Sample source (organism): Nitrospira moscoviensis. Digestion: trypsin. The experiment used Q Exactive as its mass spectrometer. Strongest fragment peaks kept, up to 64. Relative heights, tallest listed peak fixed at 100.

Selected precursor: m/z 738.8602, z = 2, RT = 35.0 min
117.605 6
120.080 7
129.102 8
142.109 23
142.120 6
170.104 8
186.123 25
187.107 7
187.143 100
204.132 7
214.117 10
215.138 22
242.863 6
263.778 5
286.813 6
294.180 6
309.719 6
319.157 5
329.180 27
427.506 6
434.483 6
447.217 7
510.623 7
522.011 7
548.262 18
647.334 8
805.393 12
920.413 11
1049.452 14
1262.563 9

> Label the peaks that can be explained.
187.14: a2, 329.18: b3, 186.12: y2-H2O, 215.14: b2, 548.26: y5, 1049.45: y10, 805.39: y8, 920.41: y9, 214.12: int(NV), 1262.56: y12, 647.33: y6, 129.10: y1-H2O, 204.13: y2, 447.22: y4, 187.11: y2-NH3, 319.16: y3

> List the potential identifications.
{"TINVEDSAVTQDGK": 0.99}

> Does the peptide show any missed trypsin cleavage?
No missed sites.

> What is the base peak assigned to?
The signal at m/z 187.143 corresponds to a2, namely the first 2 residues (TI), charge 1+, minus CO.